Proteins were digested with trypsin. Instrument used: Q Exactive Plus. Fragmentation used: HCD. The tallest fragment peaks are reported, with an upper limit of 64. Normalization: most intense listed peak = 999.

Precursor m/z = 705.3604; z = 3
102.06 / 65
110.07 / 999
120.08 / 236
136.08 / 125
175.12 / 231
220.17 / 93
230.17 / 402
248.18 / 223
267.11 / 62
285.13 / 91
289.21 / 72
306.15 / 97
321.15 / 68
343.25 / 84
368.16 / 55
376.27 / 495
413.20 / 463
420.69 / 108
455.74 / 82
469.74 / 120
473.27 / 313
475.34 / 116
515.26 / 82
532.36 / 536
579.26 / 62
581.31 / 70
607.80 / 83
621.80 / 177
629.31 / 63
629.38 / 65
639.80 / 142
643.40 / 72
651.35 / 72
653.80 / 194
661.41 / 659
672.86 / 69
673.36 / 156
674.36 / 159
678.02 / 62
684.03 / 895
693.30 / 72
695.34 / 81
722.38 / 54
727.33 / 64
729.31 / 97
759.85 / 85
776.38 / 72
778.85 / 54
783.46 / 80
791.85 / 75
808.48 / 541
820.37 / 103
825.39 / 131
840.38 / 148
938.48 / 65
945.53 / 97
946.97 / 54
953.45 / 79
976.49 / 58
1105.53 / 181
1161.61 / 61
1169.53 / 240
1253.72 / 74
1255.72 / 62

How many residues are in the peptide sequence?
Number of residues: 14.

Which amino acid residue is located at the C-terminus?
Lysine (K).

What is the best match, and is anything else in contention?
(tmt)-SM(ox)DNFLSEHFEGVK(tmt) - near certain

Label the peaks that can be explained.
{"y1": 376.27, "y2": 475.34, "y3": 532.36, "y4": 661.41, "y5": 808.48, "y6": 945.53, "y6++": 473.27, "y8": 1161.61, "y8++": 581.31, "b3": 579.26, "b4": 693.30, "b5": 840.38, "b6": 953.45, "b8": 1169.53, "b9++": 653.80, "b10++": 727.33, "b11++": 791.85, "b12++": 820.37, "y4-H2O": 643.40, "b3-CH4SO": 515.26, "b4-CH4SO": 629.31, "b5-CH4SO": 776.38, "b7-CH4SO": 976.49, "b8-CH4SO": 1105.53, "a1": 289.21, "precursor-CH4SO+++": 684.03, "internal EH": 267.11, "internal HF": 285.13, "immonium E": 102.06, "immonium H": 110.07, "immonium F": 120.08, "tag ion": 230.17}

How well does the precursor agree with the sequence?
That is an error of +1.8 ppm, since the calculated m/z is 705.3591.

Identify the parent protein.
Universal stress protein (DQK91_14600, A0A6P1ZEU8), residues 71 to 84.

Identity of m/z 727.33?
At m/z 727.33: b10++, corresponding to the first 10 residues (SMDNFLSEHF), charge 2+.